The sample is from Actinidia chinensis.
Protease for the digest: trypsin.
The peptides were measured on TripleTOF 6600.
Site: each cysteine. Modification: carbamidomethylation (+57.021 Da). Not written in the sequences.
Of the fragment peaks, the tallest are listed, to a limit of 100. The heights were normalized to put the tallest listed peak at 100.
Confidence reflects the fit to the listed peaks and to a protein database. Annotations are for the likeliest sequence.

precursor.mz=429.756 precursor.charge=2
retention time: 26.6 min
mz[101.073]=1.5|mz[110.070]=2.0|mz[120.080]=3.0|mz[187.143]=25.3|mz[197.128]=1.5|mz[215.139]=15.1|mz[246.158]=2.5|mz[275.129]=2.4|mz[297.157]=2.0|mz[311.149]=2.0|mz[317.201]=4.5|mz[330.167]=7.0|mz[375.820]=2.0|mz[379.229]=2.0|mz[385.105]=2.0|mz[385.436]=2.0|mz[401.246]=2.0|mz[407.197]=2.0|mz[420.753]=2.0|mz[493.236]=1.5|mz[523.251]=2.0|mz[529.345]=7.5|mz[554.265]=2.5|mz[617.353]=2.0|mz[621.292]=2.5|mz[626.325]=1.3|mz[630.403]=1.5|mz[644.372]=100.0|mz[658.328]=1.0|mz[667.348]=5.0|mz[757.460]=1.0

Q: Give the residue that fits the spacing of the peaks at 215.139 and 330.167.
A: The observed gap, 115.028, agrees with the residue mass of aspartate (D), 115.027.

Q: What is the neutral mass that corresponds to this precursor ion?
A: The expression (m/z − 1.00728) × 2 evaluates to 857.497 Da.

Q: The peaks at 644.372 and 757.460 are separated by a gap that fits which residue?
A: Observed difference: 113.088. Matching residue: leucine or isoleucine (L/I). Residue mass: 113.084.

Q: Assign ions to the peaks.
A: {"y2 +AR": 246.158, "y5 +VLA": 529.345, "y6 +D": 644.372, "y7 +I": 757.460, "y7^2+": 379.229, "b2 +TI": 215.139, "b3 +D": 330.167, "b2-18": 197.128, "a2": 187.143, "parent-18^2+": 420.753}

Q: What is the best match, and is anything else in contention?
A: TIDVLAAR - 0.95

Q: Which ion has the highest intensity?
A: The peak at m/z 644.372 is assigned to y6, which represents the last 6 residues (DVLAAR), charge 1+.

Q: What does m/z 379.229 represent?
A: The signal at m/z 379.229 corresponds to y7^2+, namely the last 7 residues (IDVLAAR), charge 2+.

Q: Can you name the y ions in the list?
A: y2, y5, y6 and y7.